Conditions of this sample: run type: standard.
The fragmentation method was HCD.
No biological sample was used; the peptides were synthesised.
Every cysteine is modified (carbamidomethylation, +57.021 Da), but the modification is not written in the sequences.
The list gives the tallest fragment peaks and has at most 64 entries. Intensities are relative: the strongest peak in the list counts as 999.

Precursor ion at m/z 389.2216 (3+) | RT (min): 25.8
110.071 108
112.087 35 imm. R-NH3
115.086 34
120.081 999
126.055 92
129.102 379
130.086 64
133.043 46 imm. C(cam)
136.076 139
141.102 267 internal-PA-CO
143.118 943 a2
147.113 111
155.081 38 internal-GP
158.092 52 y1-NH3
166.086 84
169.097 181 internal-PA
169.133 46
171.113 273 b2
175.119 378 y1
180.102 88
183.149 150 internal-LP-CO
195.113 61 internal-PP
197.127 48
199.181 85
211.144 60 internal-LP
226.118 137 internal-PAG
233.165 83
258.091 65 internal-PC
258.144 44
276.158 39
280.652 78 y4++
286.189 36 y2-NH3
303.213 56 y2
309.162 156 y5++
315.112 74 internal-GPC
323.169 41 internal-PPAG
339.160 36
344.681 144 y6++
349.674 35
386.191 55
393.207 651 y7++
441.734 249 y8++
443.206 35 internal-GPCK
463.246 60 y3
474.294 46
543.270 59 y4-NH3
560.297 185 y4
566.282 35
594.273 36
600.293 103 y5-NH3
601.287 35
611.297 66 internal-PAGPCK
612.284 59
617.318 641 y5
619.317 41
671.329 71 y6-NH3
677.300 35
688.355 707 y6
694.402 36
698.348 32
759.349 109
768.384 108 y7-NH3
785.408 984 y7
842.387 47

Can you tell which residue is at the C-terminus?
Arginine, i.e. R.

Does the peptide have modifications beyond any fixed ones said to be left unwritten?
Nope.

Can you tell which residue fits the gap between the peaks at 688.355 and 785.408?
Difference 97.053, in line with proline (P) (residue mass 97.053).

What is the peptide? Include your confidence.
GLLPPAGPCKR (prob. 0.99)